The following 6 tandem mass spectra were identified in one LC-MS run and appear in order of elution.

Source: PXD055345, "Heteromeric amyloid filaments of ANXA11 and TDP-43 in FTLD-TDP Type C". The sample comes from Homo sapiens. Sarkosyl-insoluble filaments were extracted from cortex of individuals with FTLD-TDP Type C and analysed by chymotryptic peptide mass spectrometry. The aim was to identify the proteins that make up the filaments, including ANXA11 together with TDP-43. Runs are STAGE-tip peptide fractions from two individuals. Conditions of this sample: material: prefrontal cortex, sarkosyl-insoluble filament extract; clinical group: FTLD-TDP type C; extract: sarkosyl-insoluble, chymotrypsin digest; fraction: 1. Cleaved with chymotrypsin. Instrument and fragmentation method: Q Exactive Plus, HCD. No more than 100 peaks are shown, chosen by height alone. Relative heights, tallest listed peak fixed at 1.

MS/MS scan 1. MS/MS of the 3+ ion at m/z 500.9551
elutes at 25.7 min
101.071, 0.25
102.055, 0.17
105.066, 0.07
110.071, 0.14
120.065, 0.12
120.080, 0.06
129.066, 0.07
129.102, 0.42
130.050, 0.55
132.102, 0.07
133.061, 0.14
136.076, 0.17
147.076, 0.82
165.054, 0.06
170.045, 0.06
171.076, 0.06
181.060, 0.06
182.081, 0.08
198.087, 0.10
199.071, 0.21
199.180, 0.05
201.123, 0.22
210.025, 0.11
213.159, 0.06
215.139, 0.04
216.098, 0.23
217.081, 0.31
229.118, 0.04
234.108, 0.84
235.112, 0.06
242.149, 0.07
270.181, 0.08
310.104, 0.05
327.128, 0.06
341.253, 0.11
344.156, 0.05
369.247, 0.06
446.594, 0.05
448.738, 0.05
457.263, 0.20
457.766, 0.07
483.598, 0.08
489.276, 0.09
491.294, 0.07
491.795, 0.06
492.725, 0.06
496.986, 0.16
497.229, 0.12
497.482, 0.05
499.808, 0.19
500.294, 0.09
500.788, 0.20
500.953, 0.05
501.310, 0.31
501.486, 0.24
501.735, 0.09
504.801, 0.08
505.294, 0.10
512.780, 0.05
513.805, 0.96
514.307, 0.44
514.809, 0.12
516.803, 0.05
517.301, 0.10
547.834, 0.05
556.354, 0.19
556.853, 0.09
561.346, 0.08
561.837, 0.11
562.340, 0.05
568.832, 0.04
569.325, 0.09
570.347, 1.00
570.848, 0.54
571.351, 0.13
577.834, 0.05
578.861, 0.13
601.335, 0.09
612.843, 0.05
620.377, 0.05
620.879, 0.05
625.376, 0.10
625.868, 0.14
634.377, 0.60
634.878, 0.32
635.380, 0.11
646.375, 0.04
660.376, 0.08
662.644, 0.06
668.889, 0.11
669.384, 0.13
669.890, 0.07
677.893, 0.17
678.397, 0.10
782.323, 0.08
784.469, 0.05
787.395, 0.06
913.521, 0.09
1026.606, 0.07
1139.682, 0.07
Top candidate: KQRKTAAELLQSQ, 0.99
Fragment matches: 101.071 imm Q, 102.055 imm E, 120.080 b2-H2O++, 129.066 y1-H2O+, 130.050 y1-NH3+, 147.076 y1+, 216.098 y2-H2O+, 217.081 y2-NH3+, 234.108 y2+, 235.112 y2+ iso1, 242.149 internal-LQ, 344.156 y3-H2O+, 457.263 b8++, 457.766 b8++ iso1, 500.953 parent+++, 504.801 b9-H2O++, 505.294 b9-NH3++, 513.805 b9++, 514.307 internal-QRKT, 561.346 b10-H2O++, 561.837 b10-NH3++, 562.340 b10-NH3++ iso1, 570.347 b10++, 570.848 b10++ iso1, 571.351 b10++ iso2, 625.376 b5-NH3+, 625.868 b11-NH3++, 634.377 b11++, 634.878 b11++ iso1, 635.380 b11++ iso2, 668.889 b12-H2O++, 669.384 b12-NH3++, 669.890 b12-NH3++ iso1, 677.893 b12++, 678.397 b12++ iso1, 913.521 b8+, 1026.606 b9+, 1139.682 b10+

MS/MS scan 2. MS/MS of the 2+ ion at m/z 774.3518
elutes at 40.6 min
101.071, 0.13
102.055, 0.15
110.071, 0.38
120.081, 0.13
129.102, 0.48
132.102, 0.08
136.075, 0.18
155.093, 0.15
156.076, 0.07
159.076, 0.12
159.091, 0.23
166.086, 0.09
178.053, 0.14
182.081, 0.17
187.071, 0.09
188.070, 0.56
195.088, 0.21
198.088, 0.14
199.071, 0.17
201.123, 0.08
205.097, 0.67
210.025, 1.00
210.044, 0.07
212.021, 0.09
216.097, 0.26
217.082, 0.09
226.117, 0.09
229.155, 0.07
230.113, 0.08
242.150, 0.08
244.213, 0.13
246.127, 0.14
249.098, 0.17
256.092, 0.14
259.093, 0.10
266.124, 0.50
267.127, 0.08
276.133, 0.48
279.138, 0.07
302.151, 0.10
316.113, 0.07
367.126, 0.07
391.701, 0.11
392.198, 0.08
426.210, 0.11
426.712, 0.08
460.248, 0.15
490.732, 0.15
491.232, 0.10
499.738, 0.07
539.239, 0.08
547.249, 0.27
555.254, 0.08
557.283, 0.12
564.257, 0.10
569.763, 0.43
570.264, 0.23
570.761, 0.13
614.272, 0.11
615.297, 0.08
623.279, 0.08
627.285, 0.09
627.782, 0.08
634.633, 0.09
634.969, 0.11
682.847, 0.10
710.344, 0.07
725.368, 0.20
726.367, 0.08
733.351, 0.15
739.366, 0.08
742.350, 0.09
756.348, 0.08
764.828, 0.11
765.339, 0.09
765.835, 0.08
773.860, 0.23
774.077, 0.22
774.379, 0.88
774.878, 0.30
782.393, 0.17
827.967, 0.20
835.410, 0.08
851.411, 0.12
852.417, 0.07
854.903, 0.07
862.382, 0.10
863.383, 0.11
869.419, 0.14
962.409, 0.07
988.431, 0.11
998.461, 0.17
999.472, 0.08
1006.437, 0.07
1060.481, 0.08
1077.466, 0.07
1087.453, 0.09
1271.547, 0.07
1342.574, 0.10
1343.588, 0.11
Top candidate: HQPPPPAGSEEGSAW with an M+1 precursor, 0.99
Fragment matches: 101.071 imm Q, 102.055 imm E, 110.071 imm H, 159.091 imm W, 198.088 internal-AGS-H2O, 205.097 y1+, 216.097 internal-AGS, 226.117 internal-PAG, 249.098 b2-NH3+, 266.124 b2+, 267.127 b2+ iso1, 276.133 y2+, 316.113 internal-EEG, 391.701 b8++, 426.210 b9-H2O++, 426.712 b9-H2O++ iso1, 490.732 b10-H2O++, 491.232 b10-H2O++ iso1, 499.738 b10++, 555.254 b11-H2O++, 557.283 b5+, 564.257 b11++, 627.285 b13-H2O++, 627.782 b13-H2O++ iso1, 725.368 b7+, 726.367 b7+ iso1, 764.828 parent-H2O++, 765.339 parent-NH3++, 765.835 parent-NH3++ iso1, 782.393 b8+, 851.411 b9-H2O+, 852.417 b9-H2O+ iso1, 869.419 b9+, 998.461 b10+, 999.472 b10+ iso1, 1087.453 y11+, 1271.547 b13+, 1342.574 b14+, 1343.588 b14+ iso1

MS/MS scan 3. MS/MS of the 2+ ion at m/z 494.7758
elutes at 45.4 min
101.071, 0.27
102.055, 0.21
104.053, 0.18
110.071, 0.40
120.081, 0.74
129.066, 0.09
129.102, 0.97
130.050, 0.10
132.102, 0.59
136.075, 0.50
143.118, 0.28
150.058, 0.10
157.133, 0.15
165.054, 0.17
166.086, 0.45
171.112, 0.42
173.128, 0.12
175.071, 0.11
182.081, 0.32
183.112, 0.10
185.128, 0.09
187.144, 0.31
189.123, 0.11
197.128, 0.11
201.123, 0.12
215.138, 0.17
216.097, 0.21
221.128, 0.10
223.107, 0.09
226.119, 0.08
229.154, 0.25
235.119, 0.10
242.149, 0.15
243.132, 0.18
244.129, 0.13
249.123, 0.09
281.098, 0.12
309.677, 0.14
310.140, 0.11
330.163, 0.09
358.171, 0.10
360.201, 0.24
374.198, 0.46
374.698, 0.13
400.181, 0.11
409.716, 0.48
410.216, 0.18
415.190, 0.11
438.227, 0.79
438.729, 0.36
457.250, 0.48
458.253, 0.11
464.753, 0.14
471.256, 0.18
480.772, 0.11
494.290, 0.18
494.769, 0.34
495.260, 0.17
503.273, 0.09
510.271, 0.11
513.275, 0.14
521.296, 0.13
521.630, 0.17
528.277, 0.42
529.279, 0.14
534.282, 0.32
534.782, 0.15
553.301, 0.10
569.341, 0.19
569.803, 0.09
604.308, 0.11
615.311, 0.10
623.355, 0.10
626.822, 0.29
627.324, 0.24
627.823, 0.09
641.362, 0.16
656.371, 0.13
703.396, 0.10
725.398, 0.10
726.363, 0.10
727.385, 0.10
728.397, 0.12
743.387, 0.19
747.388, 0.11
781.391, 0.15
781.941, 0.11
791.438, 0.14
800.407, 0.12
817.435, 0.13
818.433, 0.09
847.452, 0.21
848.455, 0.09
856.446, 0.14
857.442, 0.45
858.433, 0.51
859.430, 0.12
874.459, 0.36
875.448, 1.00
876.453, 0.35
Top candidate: LGNDKISQL with an M+1 precursor, 0.99
Fragment matches: 101.071 imm Q, 132.102 y1+, 143.118 a2+, 171.112 b2+, 242.149 y2-H2O+, 243.132 y2-NH3+, 330.163 y3-NH3+, 400.181 b4+, 510.271 b5-H2O+, 528.277 b5+, 529.279 b5+ iso1, 623.355 b6-H2O+, 641.362 b6+, 703.396 y6+, 728.397 b7+, 800.407 y7-NH3+, 817.435 y7+, 818.433 y7+ iso1, 856.446 b8+, 857.442 y8-NH3+, 874.459 y8+

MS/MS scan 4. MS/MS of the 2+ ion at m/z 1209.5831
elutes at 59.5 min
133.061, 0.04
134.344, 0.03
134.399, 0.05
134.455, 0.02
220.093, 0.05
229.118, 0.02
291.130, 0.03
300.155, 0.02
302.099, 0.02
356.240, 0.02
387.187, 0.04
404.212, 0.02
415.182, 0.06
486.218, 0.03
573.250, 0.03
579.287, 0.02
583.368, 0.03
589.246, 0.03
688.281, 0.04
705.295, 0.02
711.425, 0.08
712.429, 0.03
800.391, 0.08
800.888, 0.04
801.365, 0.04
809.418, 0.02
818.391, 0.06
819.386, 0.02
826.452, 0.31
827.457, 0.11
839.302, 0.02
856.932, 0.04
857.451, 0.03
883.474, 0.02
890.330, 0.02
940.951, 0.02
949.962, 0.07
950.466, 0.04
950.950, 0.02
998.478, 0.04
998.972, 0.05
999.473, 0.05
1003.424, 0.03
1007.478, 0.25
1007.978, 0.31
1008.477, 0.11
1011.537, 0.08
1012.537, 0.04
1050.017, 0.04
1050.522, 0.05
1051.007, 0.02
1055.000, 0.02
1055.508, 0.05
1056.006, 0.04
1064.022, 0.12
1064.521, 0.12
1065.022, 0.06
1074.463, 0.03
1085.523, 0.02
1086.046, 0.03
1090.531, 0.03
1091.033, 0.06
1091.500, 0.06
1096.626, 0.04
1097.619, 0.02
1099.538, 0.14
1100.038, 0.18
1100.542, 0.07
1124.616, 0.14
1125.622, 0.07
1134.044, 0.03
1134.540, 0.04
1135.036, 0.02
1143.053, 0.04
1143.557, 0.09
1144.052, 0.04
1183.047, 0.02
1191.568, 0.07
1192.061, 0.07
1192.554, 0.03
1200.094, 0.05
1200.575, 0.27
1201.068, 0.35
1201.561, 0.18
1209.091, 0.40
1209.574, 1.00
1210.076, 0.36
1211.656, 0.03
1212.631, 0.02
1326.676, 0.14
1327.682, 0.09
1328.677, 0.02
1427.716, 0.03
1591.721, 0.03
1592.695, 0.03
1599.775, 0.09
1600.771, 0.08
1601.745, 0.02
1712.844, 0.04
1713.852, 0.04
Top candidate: KARNLQDGQISDTGDLGEDIASN with an M+1 precursor, 0.99
Fragment matches: 133.061 y1+, 220.093 y2+, 229.118 internal-DL, 291.130 y3+, 300.155 internal-LGE, 302.099 internal-GED, 356.240 b3+, 387.187 y4-NH3+, 404.212 y4+, 415.182 internal-DLGE, 583.368 b5+, 688.281 y7-NH3+, 711.425 b6+, 712.429 b6+ iso1, 800.391 b15++, 800.888 b15++ iso1, 801.365 y8-NH3+, 809.418 b7-NH3+, 818.391 y8+, 826.452 b7+, 827.457 b7+ iso1, 856.932 b16++, 883.474 b8+, 940.951 b18-H2O++, 949.962 b18++, 950.466 b18++ iso1, 998.478 b19-H2O++, 998.972 b19-NH3++, 999.473 b19-NH3++ iso1, 1007.478 b19++, 1007.978 b19++ iso1, 1008.477 b19++ iso2, 1011.537 b9+, 1012.537 b9+ iso1, 1055.508 b20-NH3++, 1056.006 b20-NH3++ iso1, 1064.022 b20++, 1064.521 b20++ iso1, 1065.022 b20++ iso2, 1074.463 y11-NH3+, 1090.531 b21-H2O++, 1091.033 b21-NH3++, 1096.626 a10+, 1099.538 b21++, 1100.038 b21++ iso1, 1100.542 b21++ iso2, 1124.616 b10+, 1125.622 b10+ iso1, 1134.044 b22-H2O++, 1134.540 b22-NH3++, 1135.036 b22-NH3++ iso1, 1143.053 b22++, 1143.557 b22++ iso1, 1144.052 b22++ iso2, 1200.575 parent-NH3++, 1201.068 parent-NH3++ iso1, 1201.561 parent-NH3++ iso2, 1211.656 b11+, 1326.676 b12+, 1327.682 b12+ iso1, 1328.677 b12+ iso2, 1427.716 b13+, 1591.721 y16+, 1599.775 b15+, 1600.771 b15+ iso1, 1712.844 b16+, 1713.852 b16+ iso1

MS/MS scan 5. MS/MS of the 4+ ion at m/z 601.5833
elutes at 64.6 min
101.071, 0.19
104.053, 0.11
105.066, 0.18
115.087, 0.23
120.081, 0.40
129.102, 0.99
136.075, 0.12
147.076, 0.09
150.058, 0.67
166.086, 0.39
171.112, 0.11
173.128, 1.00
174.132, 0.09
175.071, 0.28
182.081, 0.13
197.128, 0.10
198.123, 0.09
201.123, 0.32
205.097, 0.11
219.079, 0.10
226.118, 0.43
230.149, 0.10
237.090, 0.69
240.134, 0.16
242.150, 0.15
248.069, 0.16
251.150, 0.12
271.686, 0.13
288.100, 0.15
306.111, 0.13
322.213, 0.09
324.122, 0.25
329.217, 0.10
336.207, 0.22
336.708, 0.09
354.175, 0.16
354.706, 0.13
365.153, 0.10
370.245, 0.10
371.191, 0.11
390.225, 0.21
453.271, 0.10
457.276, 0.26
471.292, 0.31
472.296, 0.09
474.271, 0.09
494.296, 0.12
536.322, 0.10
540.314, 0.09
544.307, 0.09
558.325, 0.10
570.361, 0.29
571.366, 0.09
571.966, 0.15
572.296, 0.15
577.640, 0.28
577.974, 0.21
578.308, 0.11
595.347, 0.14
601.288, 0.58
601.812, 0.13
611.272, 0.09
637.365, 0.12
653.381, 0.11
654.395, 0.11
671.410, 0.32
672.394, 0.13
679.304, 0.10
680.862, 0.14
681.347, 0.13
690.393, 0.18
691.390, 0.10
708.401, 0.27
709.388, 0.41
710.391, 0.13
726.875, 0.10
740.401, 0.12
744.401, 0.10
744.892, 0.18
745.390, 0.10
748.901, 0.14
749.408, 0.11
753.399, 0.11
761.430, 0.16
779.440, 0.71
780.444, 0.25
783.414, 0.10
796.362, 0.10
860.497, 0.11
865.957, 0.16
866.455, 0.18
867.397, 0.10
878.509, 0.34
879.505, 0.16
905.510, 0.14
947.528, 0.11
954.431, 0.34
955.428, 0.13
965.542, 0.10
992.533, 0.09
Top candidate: SIKQITPQQQEKSPVNTKSLF with an M+2 precursor, 0.99
Fragment matches: 101.071 imm Q, 120.081 imm F, 166.086 y1+, 173.128 a2+, 174.132 a2+ iso1, 201.123 b2+, 329.217 b3+, 336.207 b6++, 336.708 b6++ iso1, 354.175 internal-PQQ, 370.245 internal-IKQ, 457.276 b4+, 471.292 internal-KQIT, 472.296 internal-KQIT iso1, 494.296 y4+, 540.314 internal-PVNTK, 570.361 b5+, 571.366 b5+ iso1, 577.640 y15+++, 577.974 y15+++ iso1, 578.308 y15+++ iso2, 595.347 y5+, 671.410 b6+, 680.862 y12-NH3++, 709.388 y6+, 710.391 y6+ iso1, 744.401 y13-H2O++, 744.892 y13-NH3++, 745.390 y13-NH3++ iso1, 748.901 b13++, 749.408 b13++ iso1, 753.399 y13++, 865.957 y15++, 866.455 y15++ iso1, 878.509 b8-H2O+, 879.505 b8-H2O+ iso1, 905.510 y8+, 992.533 y9+

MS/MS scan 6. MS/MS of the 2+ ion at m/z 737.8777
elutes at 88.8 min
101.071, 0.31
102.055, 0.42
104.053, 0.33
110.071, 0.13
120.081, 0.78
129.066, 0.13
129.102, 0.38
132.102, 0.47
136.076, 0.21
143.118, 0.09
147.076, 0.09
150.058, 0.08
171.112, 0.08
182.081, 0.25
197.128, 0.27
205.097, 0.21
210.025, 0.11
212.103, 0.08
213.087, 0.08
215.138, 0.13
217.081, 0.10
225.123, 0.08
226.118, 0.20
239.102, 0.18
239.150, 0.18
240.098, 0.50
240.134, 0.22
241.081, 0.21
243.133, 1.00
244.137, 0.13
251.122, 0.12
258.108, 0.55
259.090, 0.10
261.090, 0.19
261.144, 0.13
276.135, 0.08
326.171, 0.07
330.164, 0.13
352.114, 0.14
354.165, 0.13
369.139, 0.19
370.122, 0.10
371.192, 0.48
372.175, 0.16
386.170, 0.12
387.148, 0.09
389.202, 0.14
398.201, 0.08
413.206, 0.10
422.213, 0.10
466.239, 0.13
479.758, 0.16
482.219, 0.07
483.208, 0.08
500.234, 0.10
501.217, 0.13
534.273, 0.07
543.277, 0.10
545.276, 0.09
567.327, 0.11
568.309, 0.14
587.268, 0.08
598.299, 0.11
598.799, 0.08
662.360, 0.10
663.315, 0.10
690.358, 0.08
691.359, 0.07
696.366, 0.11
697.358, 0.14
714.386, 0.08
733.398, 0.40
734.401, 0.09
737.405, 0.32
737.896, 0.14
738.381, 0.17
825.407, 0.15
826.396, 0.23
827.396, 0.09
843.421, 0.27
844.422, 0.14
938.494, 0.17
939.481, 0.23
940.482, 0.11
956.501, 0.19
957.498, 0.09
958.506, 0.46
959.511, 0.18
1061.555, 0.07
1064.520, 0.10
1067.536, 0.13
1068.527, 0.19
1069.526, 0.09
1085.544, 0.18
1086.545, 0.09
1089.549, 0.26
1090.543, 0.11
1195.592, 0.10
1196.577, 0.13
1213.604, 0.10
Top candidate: QKSAGLEEIEQEL with an M+1 precursor, 0.99
Fragment matches: 101.071 a1+, 102.055 imm E, 129.066 internal-AG, 132.102 y1+, 143.118 internal-GL-CO, 171.112 internal-GL, 239.150 b2-H2O+, 240.098 internal-EQ-H2O, 240.134 b2-NH3+, 241.081 internal-EE-H2O, 243.133 y2-H2O+, 244.137 y2-H2O+ iso1, 258.108 internal-EQ, 259.090 internal-EE, 261.144 y2+, 369.139 internal-EQE-H2O, 371.192 y3-H2O+, 372.175 y3-NH3+, 387.148 internal-EQE, 389.202 y3+, 398.201 b4-NH3+, 413.206 b8-H2O++, 422.213 b8++, 500.234 y4-H2O+, 501.217 y4-NH3+, 534.273 b10-H2O++, 543.277 b10++, 567.327 b6-H2O+, 568.309 b6-NH3+, 598.299 b11-H2O++, 598.799 b11-H2O++ iso1, 663.315 b12-NH3++, 696.366 b7-H2O+, 697.358 b7-NH3+, 825.407 b8-H2O+, 826.396 b8-NH3+, 827.396 b8-NH3+ iso1, 843.421 b8+, 844.422 b8+ iso1, 938.494 b9-H2O+, 939.481 b9-NH3+, 940.482 b9-NH3+ iso1, 956.501 b9+, 957.498 b9+ iso1, 1067.536 b10-H2O+, 1068.527 b10-NH3+, 1069.526 b10-NH3+ iso1, 1085.544 b10+, 1086.545 b10+ iso1, 1195.592 b11-H2O+, 1196.577 b11-NH3+, 1213.604 b11+